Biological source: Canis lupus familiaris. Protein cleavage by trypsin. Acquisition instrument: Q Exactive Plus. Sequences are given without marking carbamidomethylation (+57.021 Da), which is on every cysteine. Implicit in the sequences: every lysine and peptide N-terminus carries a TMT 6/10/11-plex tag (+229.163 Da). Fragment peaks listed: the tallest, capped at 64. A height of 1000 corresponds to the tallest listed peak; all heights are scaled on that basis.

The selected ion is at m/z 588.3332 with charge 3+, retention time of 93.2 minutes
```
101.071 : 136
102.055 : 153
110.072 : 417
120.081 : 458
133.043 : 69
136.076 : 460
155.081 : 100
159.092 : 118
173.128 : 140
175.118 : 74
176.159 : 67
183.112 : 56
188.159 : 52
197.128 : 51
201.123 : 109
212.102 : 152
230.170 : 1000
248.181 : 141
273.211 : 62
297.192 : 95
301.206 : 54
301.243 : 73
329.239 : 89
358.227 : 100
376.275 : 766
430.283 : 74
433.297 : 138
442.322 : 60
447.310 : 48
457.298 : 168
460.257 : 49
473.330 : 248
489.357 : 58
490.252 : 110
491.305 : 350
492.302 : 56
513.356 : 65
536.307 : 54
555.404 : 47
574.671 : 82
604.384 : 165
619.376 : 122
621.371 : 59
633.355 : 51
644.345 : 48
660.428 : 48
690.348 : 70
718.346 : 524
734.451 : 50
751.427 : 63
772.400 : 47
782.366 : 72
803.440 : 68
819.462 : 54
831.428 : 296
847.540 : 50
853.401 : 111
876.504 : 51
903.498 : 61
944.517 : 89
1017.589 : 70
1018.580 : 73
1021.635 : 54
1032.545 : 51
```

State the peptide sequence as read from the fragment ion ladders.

The uncharged mass of the precursor at m/z 588.3332 (3+) is 1761.978 Da.

y series from the C-terminal end, starting value H2O + H+ (19.018):
y1 376.275: +357.257 = K(+229.16)
y2 491.305: +115.030 = D
y3 604.384: +113.079 = L/I
y5 819.462: +215.078 = a gap that may be N + T, or Q + S (this step gives no order)
MH+ minus the last y ion: 943.52 = a gap that this step does not resolve

We read the b series from the N-terminus, starting from a proton (1.007):
b2 460.257: +459.250 = a gap that may be E + T, after taking off the terminal +229.16 (this step gives no order)
b4 718.346: +258.089 = tentatively E + E
b5 831.428: +113.082 = L/I
b6 944.517: +113.089 = L/I

Partial sequence: <gap 459.250><gap 258.089>LL<gap 215.078>LDK. Mass does not tell L from I, so L stands for either.

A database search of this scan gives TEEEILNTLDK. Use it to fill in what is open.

(+229.16)-TE weighs 459.253, for the gap of 459.250.
EE weighs 258.085, for the gap of 258.089.
NT weighs 215.091, for the gap of 215.078.
Its calculated mass is 1761.977 Da, and the precursor gives 1761.978.

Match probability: 0.99
Assignments:
230.17	cleaved tag
376.28	y1
718.35	b4
491.31	y2
831.43	b5
604.38	y3
102.06	imm(E)
944.52	b6
690.35	a4
819.46	y5
460.26	b2